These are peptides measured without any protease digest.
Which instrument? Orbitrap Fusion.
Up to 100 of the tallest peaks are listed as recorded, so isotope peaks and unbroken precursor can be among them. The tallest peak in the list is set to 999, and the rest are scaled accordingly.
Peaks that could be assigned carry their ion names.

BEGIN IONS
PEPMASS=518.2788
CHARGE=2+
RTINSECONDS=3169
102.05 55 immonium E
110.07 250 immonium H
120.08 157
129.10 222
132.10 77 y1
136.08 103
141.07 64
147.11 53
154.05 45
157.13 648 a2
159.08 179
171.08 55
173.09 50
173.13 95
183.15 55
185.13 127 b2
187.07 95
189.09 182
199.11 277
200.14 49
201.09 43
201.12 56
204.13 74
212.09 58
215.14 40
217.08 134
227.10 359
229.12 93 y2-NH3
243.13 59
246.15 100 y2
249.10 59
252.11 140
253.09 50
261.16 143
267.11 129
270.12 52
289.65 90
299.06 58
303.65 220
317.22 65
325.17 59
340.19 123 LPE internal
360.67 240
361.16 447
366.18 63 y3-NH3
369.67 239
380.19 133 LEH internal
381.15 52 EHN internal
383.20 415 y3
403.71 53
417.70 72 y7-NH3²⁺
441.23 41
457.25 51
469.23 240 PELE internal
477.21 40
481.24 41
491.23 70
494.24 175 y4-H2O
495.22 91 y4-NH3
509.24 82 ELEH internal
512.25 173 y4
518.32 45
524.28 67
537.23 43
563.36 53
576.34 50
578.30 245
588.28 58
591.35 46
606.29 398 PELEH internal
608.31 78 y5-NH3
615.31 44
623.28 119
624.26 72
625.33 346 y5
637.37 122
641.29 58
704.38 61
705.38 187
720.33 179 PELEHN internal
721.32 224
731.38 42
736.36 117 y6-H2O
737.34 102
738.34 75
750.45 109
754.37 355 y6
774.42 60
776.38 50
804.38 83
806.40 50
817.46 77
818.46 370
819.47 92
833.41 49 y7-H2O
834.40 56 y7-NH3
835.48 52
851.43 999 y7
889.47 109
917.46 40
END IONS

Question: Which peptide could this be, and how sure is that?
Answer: ALPELEHNL
Posterior probability: 0.99
Runners-up: none close

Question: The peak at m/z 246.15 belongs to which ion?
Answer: The m/z 246.15 peak is y2, meaning the last 2 residues (NL), charge 1+.

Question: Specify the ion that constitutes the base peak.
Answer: The m/z 851.43 peak is y7, meaning the last 7 residues (PELEHNL), charge 1+.

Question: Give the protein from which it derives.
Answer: Tuftelin-interacting protein 11 (TFIP11, Q9UBB9), residues 316 to 324.

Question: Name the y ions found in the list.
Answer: y1, y2, y3, y4, y5, y6 and y7.